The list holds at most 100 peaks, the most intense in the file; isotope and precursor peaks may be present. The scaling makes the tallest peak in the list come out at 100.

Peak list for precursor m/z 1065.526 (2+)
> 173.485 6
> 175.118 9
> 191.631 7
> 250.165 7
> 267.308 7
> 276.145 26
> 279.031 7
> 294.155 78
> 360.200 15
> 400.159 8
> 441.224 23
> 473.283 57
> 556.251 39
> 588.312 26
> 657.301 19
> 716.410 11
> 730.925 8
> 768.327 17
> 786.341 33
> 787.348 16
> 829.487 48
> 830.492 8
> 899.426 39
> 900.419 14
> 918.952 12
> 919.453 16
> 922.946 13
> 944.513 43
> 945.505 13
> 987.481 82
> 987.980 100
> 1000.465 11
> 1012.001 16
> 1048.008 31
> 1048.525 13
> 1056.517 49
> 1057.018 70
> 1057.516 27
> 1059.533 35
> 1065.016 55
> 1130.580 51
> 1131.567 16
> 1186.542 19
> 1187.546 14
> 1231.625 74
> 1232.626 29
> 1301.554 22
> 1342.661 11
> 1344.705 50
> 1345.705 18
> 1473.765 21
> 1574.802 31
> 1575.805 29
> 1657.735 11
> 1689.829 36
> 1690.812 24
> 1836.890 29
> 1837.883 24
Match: GVHFDTELTADDLKDLANR (confident, 99%)
PTMs: none
Elemental formula: C91H144N26O33
Intensity explained: 84%
Backbone bonds with an ion: 16 of 18
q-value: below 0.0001
Precursor neutral mass: 2129.037 Da
Order taken from the database: G1-V2, A17-N18
Peak labels: y(1) = 175.118 | y(3) = 360.200 | y(4) = 473.283 | y(5) = 588.312 | y(6) = 716.410 | y(7) = 829.487 | y(8) = 944.513 | y(9) = 1059.533 | y(10) = 1130.580 | y(11) = 1231.625 | y(12) = 1344.705 | y(13) = 1473.765 | y(14) = 1574.802 | y(15) = 1689.829 | y(16) = 1836.890 | y(16)^2+ = 918.952 | y(17)^2+ = 987.481 | b(3) = 294.155 | b(4) = 441.224 | b(5) = 556.251 | b(6) = 657.301 | b(7) = 786.341 | b(8) = 899.426 | b(9) = 1000.465 | b(11) = 1186.542 | b(12) = 1301.554 | b(3)-H2O = 276.145 | b(7)-H2O = 768.327 | precursor-H2O^2+ = 1056.517 | precursor-NH3^2+ = 1057.018 | int. HFD = 400.159 | b(7) 13C = 787.348 | y(7) 13C = 830.492 | y(16)^2+ 13C = 919.453 | y(17)^2+ 13C = 987.980 | precursor-NH3^2+ 13C = 1057.516 | b(11) 13C = 1187.546 | y(11) 13C = 1232.626 | y(12) 13C = 1345.705 | y(14) 13C = 1575.805 | y(16) 13C = 1837.883

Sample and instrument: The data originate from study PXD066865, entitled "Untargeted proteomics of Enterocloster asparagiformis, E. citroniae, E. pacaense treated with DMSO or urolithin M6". Proteolysis was carried out with trypsin. The mass spectrometer used for acquisition was Orbitrap Fusion.